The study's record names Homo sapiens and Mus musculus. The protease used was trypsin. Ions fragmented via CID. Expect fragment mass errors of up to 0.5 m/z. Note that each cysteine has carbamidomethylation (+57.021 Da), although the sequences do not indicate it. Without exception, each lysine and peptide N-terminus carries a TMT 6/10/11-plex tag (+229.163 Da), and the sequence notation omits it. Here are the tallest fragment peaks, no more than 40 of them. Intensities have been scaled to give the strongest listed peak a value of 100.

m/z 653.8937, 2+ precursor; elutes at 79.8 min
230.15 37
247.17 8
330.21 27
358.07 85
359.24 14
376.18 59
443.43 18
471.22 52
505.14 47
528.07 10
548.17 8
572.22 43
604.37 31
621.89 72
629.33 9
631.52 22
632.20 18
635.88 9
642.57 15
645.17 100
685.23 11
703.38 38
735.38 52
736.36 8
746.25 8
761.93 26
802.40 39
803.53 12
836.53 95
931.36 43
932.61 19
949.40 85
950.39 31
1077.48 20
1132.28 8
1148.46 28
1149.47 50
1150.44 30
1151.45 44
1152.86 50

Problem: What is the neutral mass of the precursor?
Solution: The value is 1305.773 Da, the product of (m/z − 1.00728) and 2.

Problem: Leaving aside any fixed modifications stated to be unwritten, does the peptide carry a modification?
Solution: No modifications to list.

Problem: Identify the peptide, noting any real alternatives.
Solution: {"QLTMVEK": 0.99}

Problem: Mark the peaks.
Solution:
ion	m/z
a1	330.21
b1	358.07
b1 13C	359.24
y1	376.18
a2	443.43
b2	471.22
y2	505.14
b3	572.22
y3	604.37
prec-H2O++	645.17
b4-H2O	685.23
b4	703.38
y4	735.38
y4 13C	736.36
b5	802.40
b5 13C	803.53
y5	836.53
b6	931.36
y6	949.40
y6 13C	950.39

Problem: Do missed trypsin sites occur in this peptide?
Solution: Count: 0.

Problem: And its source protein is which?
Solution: Rab proteins geranylgeranyltransferase component A 1 (CHM, P24386, Homo sapiens), residues 286 to 292 (shared; other genes: 1).